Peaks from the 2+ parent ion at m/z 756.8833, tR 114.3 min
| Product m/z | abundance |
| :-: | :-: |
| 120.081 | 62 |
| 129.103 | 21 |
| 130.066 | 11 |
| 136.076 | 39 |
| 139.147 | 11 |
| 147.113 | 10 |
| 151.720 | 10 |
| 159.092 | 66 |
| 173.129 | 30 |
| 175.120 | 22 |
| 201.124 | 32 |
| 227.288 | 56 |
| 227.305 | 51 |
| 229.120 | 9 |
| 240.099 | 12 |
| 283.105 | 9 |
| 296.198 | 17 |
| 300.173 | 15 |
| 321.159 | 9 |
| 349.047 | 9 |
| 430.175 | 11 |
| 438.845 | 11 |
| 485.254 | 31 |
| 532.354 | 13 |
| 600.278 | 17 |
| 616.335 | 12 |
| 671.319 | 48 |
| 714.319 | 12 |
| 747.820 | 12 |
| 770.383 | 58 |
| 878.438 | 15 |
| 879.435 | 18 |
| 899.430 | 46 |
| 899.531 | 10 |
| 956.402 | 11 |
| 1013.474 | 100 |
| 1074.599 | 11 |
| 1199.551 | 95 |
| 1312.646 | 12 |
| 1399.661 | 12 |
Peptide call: LSIWNEVADFYR
Conf.: good
Molecular formula: C71H101N17O20
Calculated mass: 1511.7409 Da
Matched intensity: 69%
Cleavages seen: 10 of 11
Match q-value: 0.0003
Peak assignments: 120.081 imm(F) | 136.076 imm(Y) | 159.092 imm(W) | 173.129 a(2) | 175.120 y(1) | 201.124 b(2) | 229.120 internal EV | 296.198 b(3)-H2O | 300.173 internal IW | 321.159 y(2)-NH3 | 430.175 internal WNE | 485.254 y(3) | 600.278 y(4) | 671.319 y(5) | 770.383 y(6) | 899.430 y(7) | 1013.474 y(8) | 1199.551 y(9) | 1312.646 y(10) | 1399.661 y(11)

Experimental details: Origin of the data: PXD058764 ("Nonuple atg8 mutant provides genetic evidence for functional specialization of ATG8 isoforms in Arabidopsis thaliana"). The analysed material came from Arabidopsis thaliana. The digesting enzyme was trypsin. Instrument = Orbitrap Exploris 480; fragmentation = HCD.